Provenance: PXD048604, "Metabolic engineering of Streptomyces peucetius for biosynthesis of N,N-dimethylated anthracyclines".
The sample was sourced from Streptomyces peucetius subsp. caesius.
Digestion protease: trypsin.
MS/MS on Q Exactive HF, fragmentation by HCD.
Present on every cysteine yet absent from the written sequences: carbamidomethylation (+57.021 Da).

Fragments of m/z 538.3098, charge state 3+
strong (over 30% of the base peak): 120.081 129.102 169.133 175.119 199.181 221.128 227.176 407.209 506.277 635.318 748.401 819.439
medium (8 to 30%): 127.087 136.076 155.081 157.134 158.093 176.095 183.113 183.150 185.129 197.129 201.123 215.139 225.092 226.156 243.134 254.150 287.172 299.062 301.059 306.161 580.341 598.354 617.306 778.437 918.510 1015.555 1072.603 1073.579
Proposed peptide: LLASGVGPVALEVTMR - 99%
PTMs: none | Elemental formula: C71H125N19O21S | Error: +3.6 ppm | Matched intensity: 72% | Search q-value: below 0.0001 | Measured neutral mass: 1611.908 Da
Fragment annotation: 635.318 [y5] | 506.277 [y4] | 199.181 [a2] | 819.439 [y7] | 175.119 [y1] | 748.401 [y6] | 227.176 [b2] | 407.209 [y3] | 169.133 [int. PV-CO] | 155.081 [int. GP] | 157.134 [int. LA-CO] | 243.134 [int. LE] | 254.150 [int. VGP] | 127.087 [int. GP-CO] | 598.354 [b7] | 306.161 [y2] | 580.341 [b7-H2O] | 918.510 [y8] | 1015.555 [y9] | 215.139 [int. LE-CO] | 201.123 [int. VT] | 185.129 [int. LA] | 158.093 [y1-NH3] | 183.113 [int. VT-H2O] | 617.306 [y5-H2O] | 197.129 [int. PV]